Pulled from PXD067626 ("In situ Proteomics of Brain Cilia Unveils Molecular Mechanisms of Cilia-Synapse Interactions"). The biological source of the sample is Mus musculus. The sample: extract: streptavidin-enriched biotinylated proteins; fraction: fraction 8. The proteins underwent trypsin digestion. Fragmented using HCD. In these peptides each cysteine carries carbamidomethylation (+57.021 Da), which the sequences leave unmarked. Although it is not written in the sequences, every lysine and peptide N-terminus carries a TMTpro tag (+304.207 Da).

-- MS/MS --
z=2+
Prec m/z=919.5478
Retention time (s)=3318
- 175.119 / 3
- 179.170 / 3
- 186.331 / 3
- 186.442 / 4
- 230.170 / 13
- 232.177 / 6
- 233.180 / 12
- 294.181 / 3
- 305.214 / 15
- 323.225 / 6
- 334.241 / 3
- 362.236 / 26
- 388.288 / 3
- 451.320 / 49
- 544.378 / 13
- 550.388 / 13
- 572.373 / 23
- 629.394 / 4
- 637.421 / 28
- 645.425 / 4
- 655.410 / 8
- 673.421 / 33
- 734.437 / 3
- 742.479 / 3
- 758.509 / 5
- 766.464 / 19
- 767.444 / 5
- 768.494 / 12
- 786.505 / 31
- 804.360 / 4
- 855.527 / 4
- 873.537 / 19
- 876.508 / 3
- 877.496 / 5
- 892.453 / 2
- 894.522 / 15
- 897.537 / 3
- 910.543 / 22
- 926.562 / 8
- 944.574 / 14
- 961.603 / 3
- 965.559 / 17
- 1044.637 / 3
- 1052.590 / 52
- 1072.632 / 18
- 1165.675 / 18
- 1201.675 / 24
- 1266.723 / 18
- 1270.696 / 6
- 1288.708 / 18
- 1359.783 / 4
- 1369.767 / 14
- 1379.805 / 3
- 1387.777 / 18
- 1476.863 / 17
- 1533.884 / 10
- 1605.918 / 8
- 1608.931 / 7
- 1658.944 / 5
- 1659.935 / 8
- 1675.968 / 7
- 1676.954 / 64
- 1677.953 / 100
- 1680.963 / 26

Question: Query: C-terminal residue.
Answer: That is lysine (K).

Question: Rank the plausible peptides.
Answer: GPLTISAQESVK
How sure: very high

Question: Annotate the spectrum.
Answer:
- 305.214: cleaved tag
- 334.241: a1
- 362.236: b1
- 451.320: y1
- 544.378: a3
- 550.388: y2
- 572.373: b3
- 637.421: y3
- 645.425: a4
- 655.410: b4-H2O
- 673.421: b4
- 758.509: a5
- 766.464: y4
- 768.494: b5-H2O
- 786.505: b5
- 855.527: b6-H2O
- 873.537: b6
- 876.508: y5-H2O
- 877.496: y5-NH3
- 894.522: y5
- 910.543: precursor-H2O^2+
- 926.562: b7-H2O
- 944.574: b7
- 965.559: y6
- 1044.637: a8
- 1052.590: y7
- 1072.632: b8
- 1165.675: y8
- 1201.675: b9
- 1266.723: y9
- 1270.696: b10-H2O
- 1288.708: b10
- 1359.783: a11
- 1369.767: b11-H2O
- 1379.805: y10
- 1387.777: b11
- 1476.863: y11

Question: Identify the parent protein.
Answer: Intersectin-1 (Itsn1, Q9Z0R4), residues 728 to 739.

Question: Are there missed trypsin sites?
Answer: Zero.

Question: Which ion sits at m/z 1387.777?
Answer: The signal at m/z 1387.777 is annotated b11: the first 11 residues (GPLTISAQESV), charge 1+.

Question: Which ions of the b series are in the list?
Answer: b1, b3, b4, b5, b6, b7, b8, b9, b10 and b11.